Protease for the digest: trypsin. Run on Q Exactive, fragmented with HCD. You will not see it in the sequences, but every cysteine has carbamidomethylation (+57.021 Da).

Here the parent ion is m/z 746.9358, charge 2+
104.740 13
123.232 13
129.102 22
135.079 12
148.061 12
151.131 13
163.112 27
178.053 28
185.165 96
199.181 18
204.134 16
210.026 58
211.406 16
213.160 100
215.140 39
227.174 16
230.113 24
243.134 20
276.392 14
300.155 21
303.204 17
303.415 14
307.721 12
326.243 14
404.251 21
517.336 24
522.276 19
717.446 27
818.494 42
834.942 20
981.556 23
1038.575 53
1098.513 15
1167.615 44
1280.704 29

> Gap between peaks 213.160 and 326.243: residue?
The residue mass of leucine or isoleucine (L/I) is 113.084, which matches the gap of 113.083.

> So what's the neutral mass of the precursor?
The calculation (m/z − 1.00728) × 2 returns 1491.857 Da.

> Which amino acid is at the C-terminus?
The residue is lysine (K).

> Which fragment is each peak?
204.13 (y2) | 303.20 (y3) | 404.25 (y4) | 517.34 (y5) | 717.45 (y7) | 818.49 (y8) | 981.56 (y9) | 1038.58 (y10) | 1167.62 (y11) | 1280.70 (y12) | 213.16 (b2) | 326.24 (b3) | 129.10 (y1-H2O) | 185.17 (a2) | 199.18 (LL-CO internal) | 215.14 (LT internal) | 227.17 (LL internal) | 243.13 (LE internal) | 300.16 (LEG internal)

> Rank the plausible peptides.
VLLEGYTSILTVGK
Confidence in the match: confident, 99%

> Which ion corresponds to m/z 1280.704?
That peak, m/z 1280.704, is y12: the last 12 residues (LEGYTSILTVGK), charge 1+.

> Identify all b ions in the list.
b2 and b3.

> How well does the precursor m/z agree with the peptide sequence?
Theoretical m/z = 746.9347, thus error = +1.5 ppm.

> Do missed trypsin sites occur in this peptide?
No missed sites.